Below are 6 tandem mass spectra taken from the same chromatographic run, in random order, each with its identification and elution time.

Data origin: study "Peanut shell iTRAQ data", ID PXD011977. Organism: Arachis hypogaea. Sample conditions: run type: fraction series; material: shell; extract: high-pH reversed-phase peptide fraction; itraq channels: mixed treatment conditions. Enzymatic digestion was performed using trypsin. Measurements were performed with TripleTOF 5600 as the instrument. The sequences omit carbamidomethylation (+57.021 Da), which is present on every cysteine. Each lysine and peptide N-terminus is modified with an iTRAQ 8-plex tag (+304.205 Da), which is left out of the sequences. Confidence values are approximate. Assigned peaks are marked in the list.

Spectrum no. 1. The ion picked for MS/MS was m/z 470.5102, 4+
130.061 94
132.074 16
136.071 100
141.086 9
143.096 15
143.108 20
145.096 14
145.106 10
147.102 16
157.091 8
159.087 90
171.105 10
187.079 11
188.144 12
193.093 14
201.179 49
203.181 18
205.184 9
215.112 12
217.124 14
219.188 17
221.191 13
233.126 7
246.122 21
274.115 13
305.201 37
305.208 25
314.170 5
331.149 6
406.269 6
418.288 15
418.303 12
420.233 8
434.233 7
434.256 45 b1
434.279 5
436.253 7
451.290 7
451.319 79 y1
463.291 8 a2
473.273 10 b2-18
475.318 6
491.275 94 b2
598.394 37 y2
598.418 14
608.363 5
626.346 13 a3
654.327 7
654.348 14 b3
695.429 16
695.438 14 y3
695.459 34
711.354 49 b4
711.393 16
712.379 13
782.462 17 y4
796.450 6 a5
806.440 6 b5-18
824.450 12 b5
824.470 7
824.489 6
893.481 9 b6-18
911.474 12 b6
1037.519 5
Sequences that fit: {"EGYGLSWSPFK": "99%"}
tR = 33.6 min

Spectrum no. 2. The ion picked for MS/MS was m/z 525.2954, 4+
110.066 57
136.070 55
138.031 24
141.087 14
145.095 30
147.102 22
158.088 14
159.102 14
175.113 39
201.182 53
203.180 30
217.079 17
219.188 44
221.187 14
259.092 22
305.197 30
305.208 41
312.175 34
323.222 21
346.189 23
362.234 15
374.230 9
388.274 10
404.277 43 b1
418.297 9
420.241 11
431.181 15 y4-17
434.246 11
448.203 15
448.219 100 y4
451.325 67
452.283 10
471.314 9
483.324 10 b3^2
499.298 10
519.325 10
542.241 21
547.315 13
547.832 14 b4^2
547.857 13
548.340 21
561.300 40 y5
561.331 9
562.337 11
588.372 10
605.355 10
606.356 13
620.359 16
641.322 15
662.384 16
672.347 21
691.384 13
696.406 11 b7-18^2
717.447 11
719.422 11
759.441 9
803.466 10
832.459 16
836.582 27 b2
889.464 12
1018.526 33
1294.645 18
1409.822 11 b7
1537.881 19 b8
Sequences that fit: {"VKEELDSQIGSER": "98%"}
tR = 17.3 min

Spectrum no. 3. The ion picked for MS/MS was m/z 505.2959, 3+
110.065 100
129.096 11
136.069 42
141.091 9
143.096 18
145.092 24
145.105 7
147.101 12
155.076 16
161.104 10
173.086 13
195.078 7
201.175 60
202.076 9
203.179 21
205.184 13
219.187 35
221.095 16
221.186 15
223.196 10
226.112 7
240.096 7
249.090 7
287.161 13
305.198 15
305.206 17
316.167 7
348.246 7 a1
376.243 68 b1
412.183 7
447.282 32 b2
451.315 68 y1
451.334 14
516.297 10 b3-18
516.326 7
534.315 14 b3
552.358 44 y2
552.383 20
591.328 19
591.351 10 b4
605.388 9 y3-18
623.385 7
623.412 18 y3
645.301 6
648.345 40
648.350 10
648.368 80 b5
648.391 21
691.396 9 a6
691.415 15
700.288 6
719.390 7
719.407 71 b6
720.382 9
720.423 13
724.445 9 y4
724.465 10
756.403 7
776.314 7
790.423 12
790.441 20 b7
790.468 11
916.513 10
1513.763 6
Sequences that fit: {"AASGGAATATK": "99%"}
tR = 4.1 min

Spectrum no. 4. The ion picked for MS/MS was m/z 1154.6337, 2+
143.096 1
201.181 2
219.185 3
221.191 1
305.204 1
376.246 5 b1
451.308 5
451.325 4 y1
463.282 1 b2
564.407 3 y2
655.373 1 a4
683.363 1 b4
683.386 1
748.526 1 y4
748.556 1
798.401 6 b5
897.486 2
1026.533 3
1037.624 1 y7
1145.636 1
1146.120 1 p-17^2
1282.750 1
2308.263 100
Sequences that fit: {"ASGYDVESSASSDAILK": "99%"}
tR = 18.9 min

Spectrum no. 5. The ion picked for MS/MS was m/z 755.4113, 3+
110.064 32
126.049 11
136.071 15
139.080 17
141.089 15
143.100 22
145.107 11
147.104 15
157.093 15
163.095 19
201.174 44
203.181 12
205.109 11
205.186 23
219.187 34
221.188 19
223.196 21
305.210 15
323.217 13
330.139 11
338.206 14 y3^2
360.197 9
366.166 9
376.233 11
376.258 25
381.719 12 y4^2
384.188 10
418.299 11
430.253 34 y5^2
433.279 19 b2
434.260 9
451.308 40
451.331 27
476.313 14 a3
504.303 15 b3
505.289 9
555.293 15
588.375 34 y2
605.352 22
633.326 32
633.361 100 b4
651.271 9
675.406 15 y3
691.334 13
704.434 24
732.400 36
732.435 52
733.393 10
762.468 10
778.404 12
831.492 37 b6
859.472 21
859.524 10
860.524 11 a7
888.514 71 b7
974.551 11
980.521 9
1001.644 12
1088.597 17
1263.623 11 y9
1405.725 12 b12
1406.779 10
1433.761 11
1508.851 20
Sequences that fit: {"AGAEVVGISSDDPSSHK": "99%"}
tR = 11.3 min

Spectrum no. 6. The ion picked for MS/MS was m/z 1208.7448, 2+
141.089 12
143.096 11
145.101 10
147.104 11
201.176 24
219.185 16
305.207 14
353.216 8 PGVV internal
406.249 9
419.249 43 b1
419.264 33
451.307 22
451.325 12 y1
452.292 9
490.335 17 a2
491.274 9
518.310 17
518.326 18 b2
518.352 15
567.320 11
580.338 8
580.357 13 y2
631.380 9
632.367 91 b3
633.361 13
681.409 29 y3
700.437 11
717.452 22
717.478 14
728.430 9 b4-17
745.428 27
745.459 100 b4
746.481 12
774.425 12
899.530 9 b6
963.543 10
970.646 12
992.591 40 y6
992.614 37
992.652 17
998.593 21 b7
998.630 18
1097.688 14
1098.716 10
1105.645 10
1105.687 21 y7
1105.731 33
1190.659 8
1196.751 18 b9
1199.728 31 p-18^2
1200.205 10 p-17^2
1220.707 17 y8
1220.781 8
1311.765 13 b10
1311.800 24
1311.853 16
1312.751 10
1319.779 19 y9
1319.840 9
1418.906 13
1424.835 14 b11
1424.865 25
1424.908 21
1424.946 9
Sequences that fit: {"NVNLPGVVVDLPTLTEK": "99%"}
tR = 41.4 min